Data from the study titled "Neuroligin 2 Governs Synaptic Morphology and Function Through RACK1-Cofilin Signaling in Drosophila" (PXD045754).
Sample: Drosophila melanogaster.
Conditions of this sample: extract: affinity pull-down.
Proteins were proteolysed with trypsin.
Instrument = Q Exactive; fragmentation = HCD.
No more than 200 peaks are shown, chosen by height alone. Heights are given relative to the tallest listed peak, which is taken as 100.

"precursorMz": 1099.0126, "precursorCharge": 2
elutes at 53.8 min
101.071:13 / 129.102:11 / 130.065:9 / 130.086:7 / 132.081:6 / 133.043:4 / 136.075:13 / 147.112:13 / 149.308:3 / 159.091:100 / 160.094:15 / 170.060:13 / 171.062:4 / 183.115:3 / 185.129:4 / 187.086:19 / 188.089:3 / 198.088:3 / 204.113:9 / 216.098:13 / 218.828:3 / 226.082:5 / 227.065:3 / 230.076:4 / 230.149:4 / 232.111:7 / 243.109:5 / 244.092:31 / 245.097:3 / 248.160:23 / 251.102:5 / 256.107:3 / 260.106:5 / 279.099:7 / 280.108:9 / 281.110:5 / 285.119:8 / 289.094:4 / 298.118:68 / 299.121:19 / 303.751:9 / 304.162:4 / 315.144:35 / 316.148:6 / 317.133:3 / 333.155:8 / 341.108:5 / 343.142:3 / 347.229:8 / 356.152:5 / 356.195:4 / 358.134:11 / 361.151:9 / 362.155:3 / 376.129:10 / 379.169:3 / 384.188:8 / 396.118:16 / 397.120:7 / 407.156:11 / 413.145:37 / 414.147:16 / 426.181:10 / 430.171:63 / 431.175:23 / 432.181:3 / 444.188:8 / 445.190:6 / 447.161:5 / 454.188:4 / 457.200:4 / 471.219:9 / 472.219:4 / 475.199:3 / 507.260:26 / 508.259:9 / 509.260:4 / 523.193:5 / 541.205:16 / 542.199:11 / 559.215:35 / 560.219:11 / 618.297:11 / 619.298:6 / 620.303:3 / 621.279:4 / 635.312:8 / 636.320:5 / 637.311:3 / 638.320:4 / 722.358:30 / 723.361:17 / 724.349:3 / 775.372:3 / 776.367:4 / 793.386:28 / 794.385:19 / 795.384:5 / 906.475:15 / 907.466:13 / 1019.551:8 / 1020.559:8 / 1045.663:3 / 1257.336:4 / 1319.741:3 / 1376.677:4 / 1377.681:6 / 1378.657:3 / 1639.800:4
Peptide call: (ac)-SWQDYVDNQLLASQC(cam)VTK
ID confidence: 99%
Mods: acetylation on the N-terminus and carbamidomethylation on C15 | Residues the ladder does not order: S1-Q3, Y5-V6, D7-Q9
Peak assignments: 147.112 y1 +K; 248.160 y2 +T; 347.229 y3 +V; 507.260 y4 +C(cam); 635.312 y5 +Q; 722.358 y6 +S; 793.386 y7 +A; 906.475 y8 +L; 1019.551 y9 +L; 1376.677 y12 +DNQ; 444.188 b3 +(ac)-SWQ; 559.215 b4 +D; 129.102 y1-H2O; 130.086 y1-NH3; 230.149 y2-H2O; 618.297 y5-NH3; 775.372 y7-H2O; 776.367 y7-NH3; 298.118 b2-H2O; 426.181 b3-H2O; 541.205 b4-H2O; 185.129 int(LA); 198.088 int(SQ-H2O); 216.098 int(SQ); 230.076 int(DN); 232.111 int(C(cam)V-CO); 243.109 int(NQ); 244.092 int(QD); 251.102 int(DY-CO); 260.106 int(C(cam)V); 279.099 int(DY); 289.094 int(QC(cam)); 315.144 int(WQ); 343.142 int(C(cam)VT-H2O); 356.195 int(NQL); 358.134 int(DNQ); 361.151 int(C(cam)VT); 376.129 int(SQC(cam)); 407.156 int(QDY); 430.171 int(WQD); 471.219 int(DNQL); 475.199 int(SQC(cam)V); 101.071 Imm-Q; 133.043 Imm-C(cam); 136.075 Imm-Y; 159.091 Imm-W; 160.094 Imm-W 13C; 245.097 int(QD) 13C; 299.121 b2-H2O 13C; 316.148 int(WQ) 13C; 362.155 int(C(cam)VT) 13C; 431.175 int(WQD) 13C; 432.181 int(WQD) 13C2; 472.219 int(DNQL) 13C; 508.259 y4 13C; 509.260 y4 13C2; 560.219 b4 13C; 619.298 y5-NH3 13C; 620.303 y5-NH3 13C2; 636.320 y5 13C; 723.361 y6 13C; 794.385 y7 13C; 795.384 y7 13C2; 1020.559 y9 13C; 1377.681 y12 13C